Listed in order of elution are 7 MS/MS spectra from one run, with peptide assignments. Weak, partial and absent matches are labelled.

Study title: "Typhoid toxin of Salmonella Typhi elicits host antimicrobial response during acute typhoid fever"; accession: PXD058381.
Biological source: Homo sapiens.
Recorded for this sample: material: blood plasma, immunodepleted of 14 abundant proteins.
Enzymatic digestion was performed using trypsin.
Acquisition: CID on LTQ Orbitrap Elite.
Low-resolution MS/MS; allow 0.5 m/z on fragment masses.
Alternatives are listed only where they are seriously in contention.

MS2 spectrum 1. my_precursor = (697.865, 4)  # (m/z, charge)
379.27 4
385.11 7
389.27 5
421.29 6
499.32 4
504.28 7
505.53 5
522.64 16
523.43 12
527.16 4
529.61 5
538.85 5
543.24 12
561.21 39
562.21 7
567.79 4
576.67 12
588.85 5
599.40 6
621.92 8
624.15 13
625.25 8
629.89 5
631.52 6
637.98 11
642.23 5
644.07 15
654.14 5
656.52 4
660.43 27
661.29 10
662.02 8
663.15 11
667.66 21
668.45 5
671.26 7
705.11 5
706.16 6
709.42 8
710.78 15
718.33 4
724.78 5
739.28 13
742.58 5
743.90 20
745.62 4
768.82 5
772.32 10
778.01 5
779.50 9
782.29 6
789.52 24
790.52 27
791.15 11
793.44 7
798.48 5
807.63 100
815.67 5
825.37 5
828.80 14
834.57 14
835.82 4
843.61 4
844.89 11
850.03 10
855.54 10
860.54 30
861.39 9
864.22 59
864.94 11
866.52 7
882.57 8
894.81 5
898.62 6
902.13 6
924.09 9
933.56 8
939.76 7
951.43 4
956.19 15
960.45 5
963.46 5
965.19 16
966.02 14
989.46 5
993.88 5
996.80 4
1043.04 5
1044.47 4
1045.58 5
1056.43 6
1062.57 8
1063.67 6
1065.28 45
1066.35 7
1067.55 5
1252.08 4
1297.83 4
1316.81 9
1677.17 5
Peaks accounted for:
389.27 y3
504.28 y4
561.21 y5
660.43 y6
789.52 y7
860.54 y8
1062.57 y9
709.42 b13++
807.63 b15++
864.22 b16++
576.67 b16+++
965.19 b17++
644.07 b17+++
667.66 b18+++
1065.28 b19++
710.78 b19+++
834.57 b23+++
543.24 y5-H2O
772.32 y7-NH3
1045.58 y9-NH3
956.19 b17-H2O++
637.98 y11++ or b17-H2O+++
562.21 y5 isotope
661.29 y6 isotope
861.39 y8 isotope
1063.67 y9 isotope
Assignment: ERGPEEEHLGILGPVIW(+15.99)AEVGDTIR (highly likely, 90%)
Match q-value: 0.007 | Precursor neutral mass: 2787.431 Da

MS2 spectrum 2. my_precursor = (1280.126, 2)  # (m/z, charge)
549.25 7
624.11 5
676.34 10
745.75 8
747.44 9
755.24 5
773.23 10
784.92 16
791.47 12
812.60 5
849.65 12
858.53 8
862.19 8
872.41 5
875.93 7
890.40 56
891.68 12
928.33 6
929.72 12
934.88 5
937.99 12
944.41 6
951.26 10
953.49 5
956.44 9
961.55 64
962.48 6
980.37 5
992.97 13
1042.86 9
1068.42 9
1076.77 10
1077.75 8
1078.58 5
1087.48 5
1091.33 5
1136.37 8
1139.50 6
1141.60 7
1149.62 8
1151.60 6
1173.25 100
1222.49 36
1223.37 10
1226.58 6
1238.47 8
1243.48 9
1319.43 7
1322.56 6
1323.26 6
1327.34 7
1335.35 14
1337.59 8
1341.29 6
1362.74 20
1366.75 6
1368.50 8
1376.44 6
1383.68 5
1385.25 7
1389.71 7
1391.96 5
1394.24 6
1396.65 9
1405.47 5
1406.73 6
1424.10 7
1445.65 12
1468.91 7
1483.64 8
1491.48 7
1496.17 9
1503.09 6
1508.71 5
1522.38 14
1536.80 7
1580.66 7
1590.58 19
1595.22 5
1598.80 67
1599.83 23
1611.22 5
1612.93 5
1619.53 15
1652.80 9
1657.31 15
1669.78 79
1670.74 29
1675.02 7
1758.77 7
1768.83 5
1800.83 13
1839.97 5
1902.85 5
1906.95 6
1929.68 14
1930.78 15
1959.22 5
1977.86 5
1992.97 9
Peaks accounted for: no assignments
Assignment: no reliable match
Precursor neutral mass: 2558.237 Da

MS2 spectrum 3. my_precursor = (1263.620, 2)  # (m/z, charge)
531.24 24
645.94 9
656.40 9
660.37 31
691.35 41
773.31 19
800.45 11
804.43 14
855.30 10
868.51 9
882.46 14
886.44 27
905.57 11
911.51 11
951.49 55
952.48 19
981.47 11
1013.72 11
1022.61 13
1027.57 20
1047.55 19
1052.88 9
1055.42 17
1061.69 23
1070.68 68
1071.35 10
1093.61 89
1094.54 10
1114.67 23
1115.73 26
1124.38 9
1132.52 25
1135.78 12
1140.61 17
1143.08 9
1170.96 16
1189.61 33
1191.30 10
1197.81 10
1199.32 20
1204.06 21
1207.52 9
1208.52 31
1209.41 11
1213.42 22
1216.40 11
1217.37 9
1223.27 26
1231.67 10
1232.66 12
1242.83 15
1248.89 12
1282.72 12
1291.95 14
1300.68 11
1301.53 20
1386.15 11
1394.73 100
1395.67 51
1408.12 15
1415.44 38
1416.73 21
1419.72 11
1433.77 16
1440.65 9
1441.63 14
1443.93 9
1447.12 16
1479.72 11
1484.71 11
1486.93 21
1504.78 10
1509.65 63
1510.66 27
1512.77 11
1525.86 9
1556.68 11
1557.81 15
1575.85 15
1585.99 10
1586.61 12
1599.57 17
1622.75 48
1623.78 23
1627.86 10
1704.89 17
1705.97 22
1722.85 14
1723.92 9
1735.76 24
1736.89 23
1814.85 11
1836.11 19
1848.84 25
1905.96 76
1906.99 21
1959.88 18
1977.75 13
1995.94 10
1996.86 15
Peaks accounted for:
531.24 y5
691.35 y6
804.43 y7
951.49 y8
1022.61 y9
1093.61 y10
1208.52 y11
1394.73 y13
1509.65 y14
1622.75 y15
1735.76 y16
868.51 y16++
1848.84 y17
1905.96 y18
1070.68 y20++
1199.32 y23++
1132.52 b11
1433.77 b14
1504.78 b15
1575.85 b16
1722.85 b17
1836.11 b18
1995.94 b19
660.37 b7-H2O
773.31 b8-H2O
886.44 b9-H2O
1114.67 b11-H2O
1300.68 b13-H2O
1557.81 b16-H2O
1704.89 b17-H2O
952.48 y8 isotope
1094.54 y10 isotope
1209.41 y11 isotope
1395.67 y13 isotope
1510.66 y14 isotope
1623.78 y15 isotope
1705.97 b17-H2O isotope
1723.92 b17 isotope
1736.89 y16 isotope
1906.99 y18 isotope
Assignment: EVGTPHGIILDSVDAAFIC(+57.02)PGS(+27.99)SR (about even, 45%) / EVGTPHGIILDSVDAAFIC(+57.02)PGSS(+27.99)R (about even, 45%)
Positional isomers that this scan does not fully resolve.
Precursor neutral mass: 2525.225 Da

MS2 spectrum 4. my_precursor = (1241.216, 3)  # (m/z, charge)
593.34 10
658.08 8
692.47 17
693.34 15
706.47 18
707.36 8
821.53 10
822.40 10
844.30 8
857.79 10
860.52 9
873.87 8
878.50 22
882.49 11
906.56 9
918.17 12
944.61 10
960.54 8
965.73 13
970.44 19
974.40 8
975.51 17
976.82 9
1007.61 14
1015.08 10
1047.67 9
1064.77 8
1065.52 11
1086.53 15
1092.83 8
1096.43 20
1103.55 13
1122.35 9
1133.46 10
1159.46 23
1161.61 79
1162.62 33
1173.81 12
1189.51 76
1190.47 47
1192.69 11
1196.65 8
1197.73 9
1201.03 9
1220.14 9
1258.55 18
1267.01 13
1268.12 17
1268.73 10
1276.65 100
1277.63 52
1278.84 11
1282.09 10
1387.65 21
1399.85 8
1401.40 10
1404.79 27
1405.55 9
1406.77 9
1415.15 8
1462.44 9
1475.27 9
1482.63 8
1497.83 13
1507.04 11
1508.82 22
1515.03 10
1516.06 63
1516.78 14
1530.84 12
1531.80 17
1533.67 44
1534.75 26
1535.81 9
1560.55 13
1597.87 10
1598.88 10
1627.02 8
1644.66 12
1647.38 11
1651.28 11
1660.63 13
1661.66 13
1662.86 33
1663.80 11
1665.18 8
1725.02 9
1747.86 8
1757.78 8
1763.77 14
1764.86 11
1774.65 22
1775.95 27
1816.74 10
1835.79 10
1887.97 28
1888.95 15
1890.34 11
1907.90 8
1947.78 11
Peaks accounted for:
706.47 y6
821.53 y7
878.50 y8
1007.61 y9
1161.61 y11
1276.65 y12
1404.79 y13
1533.67 y14
1662.86 y15
1763.77 y16
882.49 y16++
918.17 y17++
974.40 y18++
1516.06 y27++
692.47 b6
975.51 b9
1103.55 b10
1530.84 b13
1887.97 b16
944.61 b16++
1508.82 b27++
1774.65 b32++
860.52 y8-H2O
1387.65 y13-NH3
707.36 y6 isotope
1162.62 y11 isotope
1277.63 y12 isotope
1534.75 y14 isotope
1663.80 y15 isotope
1764.86 y16 isotope
1888.95 b16 isotope
Assignment: ADDKVYPGEQYTYMLLATEEQS(+27.99)PGEGDGNC(+57.02)VTR (highly likely, 85%)
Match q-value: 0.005 | Precursor neutral mass: 3720.626 Da

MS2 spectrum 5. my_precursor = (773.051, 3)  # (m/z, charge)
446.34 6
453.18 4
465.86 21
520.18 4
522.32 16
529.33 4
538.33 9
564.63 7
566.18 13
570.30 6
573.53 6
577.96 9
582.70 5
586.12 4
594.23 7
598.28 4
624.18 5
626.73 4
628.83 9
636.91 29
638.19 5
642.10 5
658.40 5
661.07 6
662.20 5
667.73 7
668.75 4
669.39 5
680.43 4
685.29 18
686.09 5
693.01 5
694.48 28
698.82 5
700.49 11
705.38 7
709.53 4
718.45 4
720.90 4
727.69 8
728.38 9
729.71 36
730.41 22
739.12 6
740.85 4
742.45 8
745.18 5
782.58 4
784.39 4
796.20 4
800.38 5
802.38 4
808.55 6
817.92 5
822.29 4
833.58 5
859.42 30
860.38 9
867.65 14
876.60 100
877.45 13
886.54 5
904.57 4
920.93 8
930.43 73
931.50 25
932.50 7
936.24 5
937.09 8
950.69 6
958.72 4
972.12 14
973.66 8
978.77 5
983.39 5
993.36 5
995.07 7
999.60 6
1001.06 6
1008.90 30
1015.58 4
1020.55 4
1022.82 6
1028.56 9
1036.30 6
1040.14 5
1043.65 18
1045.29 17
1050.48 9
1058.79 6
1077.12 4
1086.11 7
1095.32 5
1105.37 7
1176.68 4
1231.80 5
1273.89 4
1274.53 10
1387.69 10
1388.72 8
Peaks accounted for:
446.34 y4
705.38 y6
930.43 y8
465.86 y8++
1043.65 y9
522.32 y9++
636.91 y11++
729.71 y12++
876.60 y15++
1008.90 y17++
453.18 b4
566.18 b5
859.42 b8
1045.29 b9
1274.53 b11
1387.69 b12
694.48 b12++
972.12 b17++
1028.56 b18++
867.65 y15-H2O++
685.29 b6-H2O or b12-H2O++
860.38 b8 isotope
931.50 y8 isotope
1388.72 b12 isotope
Assignment: SITC(+47.98)IHGVWTQLPQC(+57.02)VAIDK (highly likely, 90%)
Precursor neutral mass: 2316.131 Da

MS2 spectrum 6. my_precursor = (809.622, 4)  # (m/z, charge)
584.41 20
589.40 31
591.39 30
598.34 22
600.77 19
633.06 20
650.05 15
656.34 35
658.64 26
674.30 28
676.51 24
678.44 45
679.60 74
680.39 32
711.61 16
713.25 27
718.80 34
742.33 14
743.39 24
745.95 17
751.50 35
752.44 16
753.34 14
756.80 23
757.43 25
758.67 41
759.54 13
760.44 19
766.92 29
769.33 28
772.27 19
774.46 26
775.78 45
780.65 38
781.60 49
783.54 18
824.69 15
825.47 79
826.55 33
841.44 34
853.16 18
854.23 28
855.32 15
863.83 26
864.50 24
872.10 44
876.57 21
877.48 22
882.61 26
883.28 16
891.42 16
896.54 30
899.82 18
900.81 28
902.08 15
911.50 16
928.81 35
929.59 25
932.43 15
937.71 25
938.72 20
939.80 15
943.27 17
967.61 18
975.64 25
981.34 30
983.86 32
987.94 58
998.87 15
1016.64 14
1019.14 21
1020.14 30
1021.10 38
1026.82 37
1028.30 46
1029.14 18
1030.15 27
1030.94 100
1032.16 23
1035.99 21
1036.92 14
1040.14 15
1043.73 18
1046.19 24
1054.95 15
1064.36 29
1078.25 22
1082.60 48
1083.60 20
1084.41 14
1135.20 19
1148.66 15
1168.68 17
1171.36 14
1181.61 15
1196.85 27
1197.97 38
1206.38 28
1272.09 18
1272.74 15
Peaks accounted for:
591.39 y4
678.44 y5
825.47 y6
896.54 y7
967.61 y8
1082.60 y9
1181.61 y10
769.33 b6
658.64 b11++
872.10 b14++
1028.30 b18++
1135.20 b20++
1206.38 b22++
826.55 y6 isotope
1083.60 y9 isotope
Assignment: DGWHSWPIAHQW(+15.99)PQGPSAVDAAFSWEEK (less likely, 35%) / DGWHSWP(+15.99)IAHQWPQGPSAVDAAFSWEEK (less likely, 10%) / DGWHSWPIAHQWP(+15.99)QGPSAVDAAFSWEEK (less likely, 10%) / DGW(+15.99)HSWPIAHQWPQGPSAVDAAFSWEEK (less likely, 5%)
Positional isomers that this scan does not fully resolve.
Precursor neutral mass: 3234.459 Da

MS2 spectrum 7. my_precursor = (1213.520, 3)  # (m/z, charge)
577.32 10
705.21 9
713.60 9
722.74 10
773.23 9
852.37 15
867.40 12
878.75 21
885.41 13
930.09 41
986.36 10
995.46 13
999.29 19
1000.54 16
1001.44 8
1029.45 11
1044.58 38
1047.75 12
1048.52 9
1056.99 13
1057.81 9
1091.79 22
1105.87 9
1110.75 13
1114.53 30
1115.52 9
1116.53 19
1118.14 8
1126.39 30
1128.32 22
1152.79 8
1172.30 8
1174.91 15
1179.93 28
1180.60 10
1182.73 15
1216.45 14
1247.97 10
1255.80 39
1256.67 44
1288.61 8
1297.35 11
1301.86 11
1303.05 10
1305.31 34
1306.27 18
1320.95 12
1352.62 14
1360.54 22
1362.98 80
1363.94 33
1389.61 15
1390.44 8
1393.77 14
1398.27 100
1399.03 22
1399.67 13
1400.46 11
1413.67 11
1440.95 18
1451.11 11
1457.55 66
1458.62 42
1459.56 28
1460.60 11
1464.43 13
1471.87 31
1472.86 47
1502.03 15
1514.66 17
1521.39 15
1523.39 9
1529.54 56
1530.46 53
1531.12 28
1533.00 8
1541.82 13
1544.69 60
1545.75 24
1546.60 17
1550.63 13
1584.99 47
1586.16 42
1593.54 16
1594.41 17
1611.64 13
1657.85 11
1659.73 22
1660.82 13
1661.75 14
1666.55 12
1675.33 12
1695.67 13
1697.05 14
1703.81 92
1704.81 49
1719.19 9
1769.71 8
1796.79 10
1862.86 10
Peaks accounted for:
577.32 y5
705.21 y6
852.37 y7
1114.53 y9
1360.54 y11
1457.55 y12
1544.69 y13
1659.73 y14
930.09 y16++
1044.58 y18++
1126.39 y19++
1255.80 y21++
1305.31 y22++
1362.98 y23++
1398.27 y24++
1471.87 y25++
1529.54 y26++
1593.54 y27++
1029.45 b9
1128.32 b10
1550.63 b13
1047.75 b18++
1393.77 b24++
1531.12 b26++
1115.52 y9 isotope
1458.62 y12 isotope
1545.75 y13 isotope
Assignment: TMGYQDFADVVC(+57.02)YTQKADSPMDDFFQC(+57.02)VNGK isolated at M+1 (more likely than not, 70%) / TMGYQDFADVVC(+57.02)YTQ(+0.98)KADSPMDDFFQC(+57.02)VNGK (less likely, 15%)
Deamidation and a 13C precursor both add about 1 Da.
Precursor neutral mass: 3637.538 Da (M+1 peak)